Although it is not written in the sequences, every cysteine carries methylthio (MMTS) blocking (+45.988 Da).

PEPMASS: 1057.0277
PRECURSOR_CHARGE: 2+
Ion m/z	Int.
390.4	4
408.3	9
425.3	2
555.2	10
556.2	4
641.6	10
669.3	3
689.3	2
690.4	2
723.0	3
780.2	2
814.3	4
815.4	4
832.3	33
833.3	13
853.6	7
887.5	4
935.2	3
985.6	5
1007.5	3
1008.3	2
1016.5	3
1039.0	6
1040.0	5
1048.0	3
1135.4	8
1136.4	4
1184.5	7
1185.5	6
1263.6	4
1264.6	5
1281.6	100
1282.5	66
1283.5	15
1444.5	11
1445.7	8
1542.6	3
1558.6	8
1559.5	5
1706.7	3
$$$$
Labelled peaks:
887.5  y7
1016.5  y8 +E
1184.5  y10 +PA
1281.6  y11 +P
641.6  y11++
1444.5  y12 +Y
723.0  y12++
1558.6  y13 +N
853.6  y14++ +F
985.6  y16++ +TY
408.3  b3 +[Acetyl]-TTY
555.2  b4 +F
669.3  b5 +N
832.3  b6 +Y
1263.6  y11-H2O
1264.6  y11-NH3
814.3  b6-H2O
815.4  b6-NH3
1048.0  precursor-H2O++
556.2  b4 iso1
833.3  b6 iso1
1185.5  y10 iso1
1282.5  y11 iso1
1445.7  y12 iso1
1559.5  y13 iso1
Sequences that fit:
- [Acetyl]-TTYFNYPPAELQEELKK - very strong
Modifications: acetylation on the N-terminus
Elemental formula: C98H145N21O31
Calculated mass: 2112.0415 Da
Share of listed intensity explained: 84%
Bonds covered: 8 of 16
Order not fixed by the main ion series: T2-Y3, P8-A9, L11-K17

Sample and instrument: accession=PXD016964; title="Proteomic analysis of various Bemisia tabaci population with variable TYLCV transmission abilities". Derived from Bemisia tabaci. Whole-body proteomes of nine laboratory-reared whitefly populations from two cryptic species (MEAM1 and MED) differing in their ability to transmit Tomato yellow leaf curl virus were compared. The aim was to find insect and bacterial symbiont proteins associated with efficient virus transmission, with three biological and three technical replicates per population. Conditions of this sample: material: whole adult insects; medium: cotton seedlings. Protein digestion was performed with trypsin. Acquisition was done on LTQ Orbitrap Velos. Fragment tolerance: 0.5 m/z.